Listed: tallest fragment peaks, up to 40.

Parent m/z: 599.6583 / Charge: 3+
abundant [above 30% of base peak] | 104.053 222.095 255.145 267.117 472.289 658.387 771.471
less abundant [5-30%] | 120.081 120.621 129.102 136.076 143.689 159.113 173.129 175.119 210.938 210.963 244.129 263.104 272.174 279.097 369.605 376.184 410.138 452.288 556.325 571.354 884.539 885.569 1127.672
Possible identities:
#1 MYDFLDKLISVSLPR, 0.99
PTMs: none; Chemical formula: C83H133N19O23S; Calculated mass: 1795.9542 Da; Backbone bonds with an ion: 8 of 14; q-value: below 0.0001; Protein: Large ribosomal subunit protein uL5 (rplE, P12877); Residues: 96-110; Organism: Bacillus subtilis; Order not shown by the fragments: M1-D3, F4-L5, D6-L8, S12-L13
Assignments:
ion	m/z
imm M	104.053
imm F	120.081
imm Y	136.076
y1	175.119
internal-DK	244.129
y2-17	255.145
internal-DF	263.104
a2	267.117
y2	272.174
internal-YD	279.097
internal-DFL	376.184
b3	410.138
y4	472.289
y5	571.354
y6	658.387
y7	771.471
y10	1127.672

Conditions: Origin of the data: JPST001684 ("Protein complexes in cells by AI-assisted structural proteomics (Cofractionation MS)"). organism=Bacillus subtilis subsp. subtilis str. 168. Sample conditions: strain: 168. The enzyme used for digestion was trypsin. Instrument for these spectra: Q Exactive.